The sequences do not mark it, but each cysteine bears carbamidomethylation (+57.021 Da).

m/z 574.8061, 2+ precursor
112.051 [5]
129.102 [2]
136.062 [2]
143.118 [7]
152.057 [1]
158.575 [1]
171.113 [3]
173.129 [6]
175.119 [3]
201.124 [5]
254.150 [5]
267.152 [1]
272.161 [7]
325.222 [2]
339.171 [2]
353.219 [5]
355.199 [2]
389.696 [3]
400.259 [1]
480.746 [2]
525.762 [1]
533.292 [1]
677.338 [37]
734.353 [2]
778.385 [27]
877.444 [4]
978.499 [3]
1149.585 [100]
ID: GLTVTPYQNR
Conf.: firm
Next best: none
Modifications: none | Precursor error: -0.8 ppm | Explained intensity: 50% | Bonds covered: 5 of 9 | From protein: Uncharacterized oxidoreductase YhhX (yhhX, P46853) | Stretches of unproven order: G1-L2, P6-N9
Fragment assignments: {"a2": 143.118, "b2": 171.113, "int. TV-CO": 173.129, "y1": 175.119, "int. TV": 201.124, "b3-H2O": 254.150, "b3": 272.161, "y5(2+)": 339.171, "b4-H2O": 353.219, "y6(2+)": 389.696, "y8-H2O(2+)": 480.746, "y5": 677.338, "y6": 778.385, "y7": 877.444, "y8": 978.499}

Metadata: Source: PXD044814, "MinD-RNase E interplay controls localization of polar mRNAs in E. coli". The sample comes from Escherichia coli. Conditions of this sample: strain: chi1488 (minicell-producing); material: minicells (cell poles); extract: anti-GFP pull-down of MS2-GFP-bound RNA, on-bead tryptic digest. The protein sample was treated with trypsin for digestion. Measurements were performed with Q Exactive Plus as the instrument. The peak lists were processed by MaxQuant, which moves fragments of known charge to their 1+ m/z.